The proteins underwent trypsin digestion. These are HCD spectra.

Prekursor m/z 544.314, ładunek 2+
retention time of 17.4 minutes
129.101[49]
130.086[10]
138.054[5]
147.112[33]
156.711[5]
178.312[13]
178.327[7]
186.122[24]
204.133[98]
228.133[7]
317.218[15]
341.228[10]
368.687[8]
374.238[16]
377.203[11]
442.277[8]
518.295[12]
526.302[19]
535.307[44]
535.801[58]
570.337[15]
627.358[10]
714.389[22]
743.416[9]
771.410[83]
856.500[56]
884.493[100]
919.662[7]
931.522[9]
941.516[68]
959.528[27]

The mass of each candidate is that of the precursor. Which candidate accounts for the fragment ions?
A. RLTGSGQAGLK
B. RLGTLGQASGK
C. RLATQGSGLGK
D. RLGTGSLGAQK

C, RLATQGSGLGK.

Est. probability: 0.99
Explained peaks: 884.493 = b9 | 204.133 = y2 | 771.410 = b8 | 941.516 = b10 | 535.801 = p-NH3²⁺ | 856.500 = a9 | 129.101 = y1-H2O | 535.307 = p-H2O²⁺ | 147.112 = y1 | 186.122 = y2-H2O | 714.389 = b7 | 374.238 = y4 | 317.218 = y3 | 570.337 = b5 | 518.295 = y6 | 377.203 = b8-H2O²⁺ | 341.228 = b3 | 627.358 = b6 | 130.086 = y1-NH3 | 931.522 = y10 | 743.416 = a8 | 442.277 = b4 | 228.133 = internal GLG